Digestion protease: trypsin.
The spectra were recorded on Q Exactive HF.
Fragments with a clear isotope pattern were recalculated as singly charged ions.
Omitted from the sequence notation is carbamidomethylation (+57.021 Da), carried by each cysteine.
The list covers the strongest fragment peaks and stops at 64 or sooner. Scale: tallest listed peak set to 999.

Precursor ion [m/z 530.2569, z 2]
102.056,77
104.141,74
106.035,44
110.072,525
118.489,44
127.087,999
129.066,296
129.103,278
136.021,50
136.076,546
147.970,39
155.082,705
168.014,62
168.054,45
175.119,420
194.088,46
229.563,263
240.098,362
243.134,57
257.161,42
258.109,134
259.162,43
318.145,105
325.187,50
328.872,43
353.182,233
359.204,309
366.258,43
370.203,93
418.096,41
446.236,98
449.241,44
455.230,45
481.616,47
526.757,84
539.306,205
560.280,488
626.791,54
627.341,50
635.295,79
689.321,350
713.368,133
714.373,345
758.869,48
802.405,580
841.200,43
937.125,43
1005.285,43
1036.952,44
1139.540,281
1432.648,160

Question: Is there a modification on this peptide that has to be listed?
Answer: Nope.

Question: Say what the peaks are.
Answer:
102.056 a1
175.119 y1
240.098 b2-H2O
258.109 b2
353.182 b3-H2O
359.204 y3
446.236 y4
560.280 y5
689.321 y6
802.405 y7

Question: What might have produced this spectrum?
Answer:
1) EQLENSPSR [0.99]

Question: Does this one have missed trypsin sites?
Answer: There are none.

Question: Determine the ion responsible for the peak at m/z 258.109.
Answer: The peak at m/z 258.109 is b2: the first 2 residues (EQ), charge 1+.

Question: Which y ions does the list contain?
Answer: y1, y3, y4, y5, y6 and y7.

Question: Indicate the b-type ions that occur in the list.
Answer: b2.